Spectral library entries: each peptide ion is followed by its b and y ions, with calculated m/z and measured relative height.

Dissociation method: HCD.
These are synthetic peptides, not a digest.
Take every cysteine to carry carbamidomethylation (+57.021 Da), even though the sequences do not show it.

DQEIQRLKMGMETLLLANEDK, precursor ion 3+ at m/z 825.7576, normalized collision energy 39
147.113, 981 [y1]
244.093, 999 [b2]
262.140, 474 [y2]
373.135, 490 [b3]
391.182, 96 [y3]
505.225, 386 [y4]
571.803, 114 [b9 2+]
576.262, 551 [y5]
689.346, 348 [y6]
770.379, 137 [b6]
802.430, 281 [y7]
883.463, 164 [b7]
915.515, 121 [y8]
1011.558, 171 [b8]

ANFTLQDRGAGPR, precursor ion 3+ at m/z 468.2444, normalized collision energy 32
175.119, 58 [y1]
186.087, 234 [b2]
272.172, 9 [y2]
307.180, 166 [y6 2+]
329.193, 25 [y3]
333.156, 22 [b3]
364.694, 76 [y7 2+]
400.230, 13 [y4]
428.723, 197 [y8 2+]
434.203, 9 [b4]
457.252, 44 [y5]
485.265, 749 [y9 2+]
535.789, 761 [y10 2+]
609.323, 999 [y11 2+]
613.353, 12 [y6]
614.807, 28 [b12 2+]
666.344, 120 [y12 2+]
946.474, 8 [b8]

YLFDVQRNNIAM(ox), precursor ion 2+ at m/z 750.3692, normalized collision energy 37
166.053, 999 [y1]
237.090, 852 [y2]
277.155, 732 [b2]
350.174, 35 [y3]
424.223, 43 [b3]
464.217, 11 [y4]
481.248, 20 [y8 2+]
539.250, 125 [b4]
575.786, 10 [b9 2+]
578.260, 12 [y5]
638.318, 44 [b5]
734.361, 104 [y6]
766.377, 21 [b6]
862.420, 194 [y7]
922.478, 72 [b7]
961.488, 167 [y8]
1036.521, 96 [b8]
1076.515, 211 [y9]
1150.564, 490 [b9]
1223.584, 202 [y10]
1263.648, 91 [b10]
1334.685, 55 [b11]
1336.668, 19 [y11]

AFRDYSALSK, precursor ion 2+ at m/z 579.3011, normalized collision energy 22
147.113, 457 [y1]
219.113, 22 [b2]
234.145, 999 [y2]
347.229, 179 [y3]
375.214, 58 [b3]
406.190, 56 [b7 2+]
418.266, 45 [y4]
462.732, 57 [b8 2+]
490.241, 193 [b4]
505.298, 35 [y5]
506.248, 160 [b9 2+]
653.304, 25 [b5]
668.361, 174 [y6]
740.336, 56 [b6]
783.388, 78 [y7]
811.373, 296 [b7]
924.457, 797 [b8]
1011.489, 457 [b9]

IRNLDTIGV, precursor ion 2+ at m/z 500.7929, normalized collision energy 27
118.086, 157 [y1]
175.108, 759 [y2]
270.192, 12 [b2]
288.192, 60 [y3]
306.677, 9 [b5 2+]
357.201, 110 [b6 2+]
384.235, 13 [b3]
389.239, 9 [y4]
413.743, 18 [b7 2+]
442.253, 36 [b8 2+]
497.319, 48 [b4]
612.346, 175 [b5]
713.394, 762 [b6]
826.478, 999 [b7]
883.500, 371 [b8]

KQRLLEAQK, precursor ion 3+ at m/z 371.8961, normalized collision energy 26
147.113, 518 [y1]
384.740, 75 [b6 2+]
420.259, 335 [b7 2+]
484.288, 237 [b8 2+]
493.293, 999 [y8 2+]

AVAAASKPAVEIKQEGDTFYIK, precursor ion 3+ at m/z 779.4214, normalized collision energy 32
147.113, 576 [y1]
171.113, 999 [b2]
242.150, 941 [b3]
260.197, 366 [y2]
313.187, 454 [b4]
384.224, 150 [b5]
423.260, 165 [y3]
471.256, 183 [b6]
570.329, 117 [y4]
614.814, 231 [y10 2+]
671.376, 430 [y5]
843.425, 318 [y7]
869.457, 607 [y15 2+]
972.467, 425 [y8]
977.020, 180 [y17 2+]
995.552, 169 [b11]
1012.539, 332 [y18 2+]
1048.057, 241 [y19 2+]
1100.526, 424 [y9]
1228.621, 176 [y10]
1737.906, 182 [y15]

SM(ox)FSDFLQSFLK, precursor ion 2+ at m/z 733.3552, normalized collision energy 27
147.113, 106 [y1]
235.075, 724 [b2]
260.197, 84 [y2]
382.143, 160 [b3]
407.265, 57 [y3]
469.175, 43 [b4]
494.297, 250 [y4]
584.202, 58 [b5]
616.322, 82 [y10 2+]
622.356, 180 [y5]
689.839, 47 [y11 2+]
731.271, 32 [b6]
735.440, 197 [y6]
844.355, 44 [b7]
882.508, 246 [y7]
997.535, 356 [y8]
1084.567, 534 [y9]
1231.636, 999 [y10]

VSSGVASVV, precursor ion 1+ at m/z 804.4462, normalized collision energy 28
187.108, 118 [b2]
217.155, 171 [y2]
331.161, 999 [b4]
430.230, 713 [b5]
501.267, 838 [b6]
588.299, 429 [b7]
687.367, 416 [b8]